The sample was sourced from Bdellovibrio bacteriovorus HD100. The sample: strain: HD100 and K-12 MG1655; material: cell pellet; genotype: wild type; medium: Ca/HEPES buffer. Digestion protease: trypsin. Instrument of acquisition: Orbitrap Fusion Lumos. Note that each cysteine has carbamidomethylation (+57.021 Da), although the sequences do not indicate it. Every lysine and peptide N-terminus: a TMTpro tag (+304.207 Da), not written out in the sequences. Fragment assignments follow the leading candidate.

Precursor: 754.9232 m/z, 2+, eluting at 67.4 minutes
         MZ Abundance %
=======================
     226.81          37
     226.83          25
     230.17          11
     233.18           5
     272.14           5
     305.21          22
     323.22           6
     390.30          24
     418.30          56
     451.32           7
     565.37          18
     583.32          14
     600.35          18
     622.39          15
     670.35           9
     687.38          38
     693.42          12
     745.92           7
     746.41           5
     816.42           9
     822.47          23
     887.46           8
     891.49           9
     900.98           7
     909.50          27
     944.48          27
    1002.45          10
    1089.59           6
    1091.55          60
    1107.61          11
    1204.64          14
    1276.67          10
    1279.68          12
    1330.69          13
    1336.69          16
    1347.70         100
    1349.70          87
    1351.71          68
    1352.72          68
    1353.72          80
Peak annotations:
600.35  y(5)
687.38  y(6)
816.42  y(7)
887.46  y(8)
944.48  y(9)
1091.55  y(10)
418.30  b(1)
565.37  b(2)
622.39  b(3)
693.42  b(4)
822.47  b(5)
909.50  b(6)
1107.61  b(8)
272.14  y(2)-NH3
583.32  y(5)-NH3
670.35  y(6)-NH3
891.49  b(6)-H2O
1089.59  b(8)-H2O
390.30  a(1)
745.92  parent-H2O++
746.41  parent-NH3++
305.21  intact tag
Peptide call: LFGAESPTLNR
ID confidence: 65%
Alternatives: IFGAESPTLNR (prob. 35%)
Neutral mass: 1507.832 Da